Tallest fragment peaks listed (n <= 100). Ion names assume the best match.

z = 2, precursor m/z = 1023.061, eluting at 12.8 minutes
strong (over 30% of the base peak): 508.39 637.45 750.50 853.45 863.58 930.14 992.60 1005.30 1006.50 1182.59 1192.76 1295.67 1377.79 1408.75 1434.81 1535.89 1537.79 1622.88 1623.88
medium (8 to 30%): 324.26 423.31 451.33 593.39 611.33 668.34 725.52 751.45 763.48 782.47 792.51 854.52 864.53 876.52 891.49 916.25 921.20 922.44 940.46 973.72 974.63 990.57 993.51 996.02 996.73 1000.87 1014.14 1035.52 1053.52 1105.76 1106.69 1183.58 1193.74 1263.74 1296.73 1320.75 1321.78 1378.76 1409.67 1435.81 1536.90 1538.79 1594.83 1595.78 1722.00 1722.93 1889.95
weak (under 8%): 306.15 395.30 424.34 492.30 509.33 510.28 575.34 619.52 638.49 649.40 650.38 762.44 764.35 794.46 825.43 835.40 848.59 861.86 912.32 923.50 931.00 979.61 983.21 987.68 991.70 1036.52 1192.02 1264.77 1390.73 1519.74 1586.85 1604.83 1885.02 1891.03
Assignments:
mz,ion
451.33,y1 +K[TMTpro]
508.39,y2 +G
637.45,y3 +E
750.50,y4 +L
863.58,y5 +L
992.60,y6 +E
1105.76,y7 +L
1192.76,y8 +S
1263.74,y9 +A
1320.75,y10 +G
1377.79,y11 +G
1434.81,y12 +G
1535.89,y13 +T
1622.88,y14 +S
1722.00,y15 +V
930.14,y16²⁺ +H
973.72,y17²⁺ +S
324.26,b3 +VSH
423.31,b4 +V
510.28,b5 +S
611.33,b6 +T
668.34,b7 +G
725.52,b8 +G
782.47,b9 +G
853.45,b10 +A
940.46,b11 +S
1053.52,b12 +L
1182.59,b13 +E
1295.67,b14 +L
1408.75,b15 +L
1537.79,b16 +E
1594.83,b17 +G
619.52,y3-H2O
1604.83,y14-H2O
921.20,y16-H2O²⁺
306.15,b3-H2O
492.30,b5-H2O
593.39,b6-H2O
650.38,b7-H2O
835.40,b10-H2O
1035.52,b12-H2O
1390.73,b15-H2O
1519.74,b16-H2O
395.30,a4
825.43,a10
1014.14,prec-H2O²⁺
424.34,b4 13C
509.33,y2 13C
638.49,y3 13C
751.45,y4 13C
854.52,b10 13C
864.53,y5 13C
993.51,y6 13C
1106.69,y7 13C
1183.58,b13 13C
1193.74,y8 13C
1264.77,y9 13C
1296.73,b14 13C
1321.78,y10 13C
1378.76,y11 13C
1409.67,b15 13C
1435.81,y12 13C
1536.90,y13 13C
1538.79,b16 13C
1595.78,b17 13C
1623.88,y14 13C
1722.93,y15 13C
Top hit: VSHVSTGGGASLELLEGK[TMTpro], 99%
Elemental formula: C82[13C]7H150N22[15N]2O30
Share of listed intensity explained: 81%
Neutral mass: 2044.107 Da

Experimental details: The analysed material came from Homo sapiens. Recorded for this sample: strain: HEK293T; material: cultured cells; extract: AHA-labelled newly synthesized proteins, streptavidin enrichment. Proteins were proteolysed with trypsin. MS instrument: Orbitrap Fusion Lumos | fragmentation: CID. Fragment masses are of low resolution, good to about 0.5 m/z.